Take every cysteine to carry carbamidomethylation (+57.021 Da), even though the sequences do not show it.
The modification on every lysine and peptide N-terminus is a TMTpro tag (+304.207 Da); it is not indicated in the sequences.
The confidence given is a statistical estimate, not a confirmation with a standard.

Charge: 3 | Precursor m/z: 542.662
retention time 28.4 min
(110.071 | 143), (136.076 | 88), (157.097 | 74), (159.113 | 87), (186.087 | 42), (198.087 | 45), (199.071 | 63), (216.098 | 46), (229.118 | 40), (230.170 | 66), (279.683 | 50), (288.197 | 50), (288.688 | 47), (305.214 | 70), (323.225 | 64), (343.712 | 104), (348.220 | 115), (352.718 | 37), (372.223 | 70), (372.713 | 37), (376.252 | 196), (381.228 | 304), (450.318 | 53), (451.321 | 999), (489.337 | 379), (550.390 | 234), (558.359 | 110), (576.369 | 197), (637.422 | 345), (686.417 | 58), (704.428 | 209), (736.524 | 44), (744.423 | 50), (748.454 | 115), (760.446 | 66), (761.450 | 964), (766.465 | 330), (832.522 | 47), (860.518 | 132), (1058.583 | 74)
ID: AISQGVESVK
Confidence: secure, 99%
Also possible: none in contention
Modified residues: only the fixed ones
Explained intensity: 76%
Cleavages seen: 9 of 9
Protein match: Mitochondrial import inner membrane translocase subunit TIM44 (Timm44, O35857)
Position in protein: 178-187
Organism: Mus musculus
Stretches of unproven order: none
Marked peaks:
ion	m/z
y1	451.321
b5	761.450
b2	489.337
y3	637.422
y4	766.465
y2	550.390
b4	704.428
b3	576.369
b1	376.252
b6	860.518
y4-H2O	748.454
b3-H2O	558.359
b8-H2O	1058.583
GV internal	157.097
tag ion	305.214
b4-H2O	686.417
b5-NH3	744.423
a6	832.522
SQ internal	216.098
SQ-H2O internal	198.087
QG internal	186.087
VE internal	229.118

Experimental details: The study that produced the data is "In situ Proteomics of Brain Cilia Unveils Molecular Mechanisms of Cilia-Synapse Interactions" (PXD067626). The sample under study is from Mus musculus. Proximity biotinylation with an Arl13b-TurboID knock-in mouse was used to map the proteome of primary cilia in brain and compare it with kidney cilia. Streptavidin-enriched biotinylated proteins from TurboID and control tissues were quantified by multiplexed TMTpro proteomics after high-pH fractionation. Experimental condition: extract: streptavidin-enriched biotinylated proteins; fraction: fraction 5. Protein cleavage by trypsin. Fragmentation mode: HCD.